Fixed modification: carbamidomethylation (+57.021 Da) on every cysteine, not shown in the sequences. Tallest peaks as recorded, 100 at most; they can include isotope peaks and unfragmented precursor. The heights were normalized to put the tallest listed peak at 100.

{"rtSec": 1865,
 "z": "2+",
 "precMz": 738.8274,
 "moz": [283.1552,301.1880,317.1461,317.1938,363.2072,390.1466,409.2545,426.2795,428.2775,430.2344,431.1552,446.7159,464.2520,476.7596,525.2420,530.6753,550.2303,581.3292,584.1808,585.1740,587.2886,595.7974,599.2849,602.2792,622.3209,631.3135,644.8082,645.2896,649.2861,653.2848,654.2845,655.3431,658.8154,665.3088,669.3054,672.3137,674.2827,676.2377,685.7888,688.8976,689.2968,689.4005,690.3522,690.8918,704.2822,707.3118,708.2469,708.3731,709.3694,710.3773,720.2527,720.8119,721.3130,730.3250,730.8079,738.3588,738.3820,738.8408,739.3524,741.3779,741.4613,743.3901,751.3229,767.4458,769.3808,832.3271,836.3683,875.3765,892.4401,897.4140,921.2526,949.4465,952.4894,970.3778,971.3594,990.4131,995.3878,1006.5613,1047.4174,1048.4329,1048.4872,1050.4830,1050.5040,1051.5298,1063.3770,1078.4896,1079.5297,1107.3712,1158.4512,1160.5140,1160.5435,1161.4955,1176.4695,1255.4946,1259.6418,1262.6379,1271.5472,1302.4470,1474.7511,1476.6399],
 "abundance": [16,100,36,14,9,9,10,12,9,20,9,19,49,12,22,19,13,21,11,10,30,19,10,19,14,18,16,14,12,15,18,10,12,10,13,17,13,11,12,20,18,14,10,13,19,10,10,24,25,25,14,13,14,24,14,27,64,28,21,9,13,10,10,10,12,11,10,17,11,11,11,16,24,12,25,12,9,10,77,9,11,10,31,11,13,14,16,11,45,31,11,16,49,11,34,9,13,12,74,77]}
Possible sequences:
1. TSQLGDS(+79.97)PFYPGK [0.99]
Mods: phosphorylation on S7
Elemental formula: C63H94N15O24P
Precursor error: +4.6 ppm
Cleavages seen: 7 of 12
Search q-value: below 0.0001
Residues whose order the peaks leave open: T1-Q3, P8-F9, P11-K13
Ions assigned:
m/z 301.1880: y_3
m/z 1047.4174: y_9
m/z 1476.6399: precursor
m/z 1176.4695: b_10
m/z 464.2520: y_4
m/z 1158.4512: b_10-H2O
m/z 317.1461: b_3
m/z 1160.5140: y_10
m/z 730.3250: precursor-NH3++
m/z 708.3731: y_6
m/z 430.2344: b_4
m/z 595.7974: y_11-H3PO4++
m/z 602.2792: b_6
m/z 446.7159: y_8-H3PO4++
m/z 875.3765: y_7
m/z 949.4465: y_9-H3PO4
m/z 1078.4896: b_10-H3PO4
m/z 1271.5472: y_11-NH3
m/z 990.4131: y_8
m/z 1255.4946: b_11-H2O
m/z 892.4401: y_8-H3PO4
m/z 995.3878: b_9-H2O

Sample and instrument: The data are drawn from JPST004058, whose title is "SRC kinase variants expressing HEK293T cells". Material from Homo sapiens was analysed. Conditions of this sample: strain: HEK293T; material: cell lysate; extract: TiO2 phosphopeptide enrichment. Proteins were proteolysed with trypsin.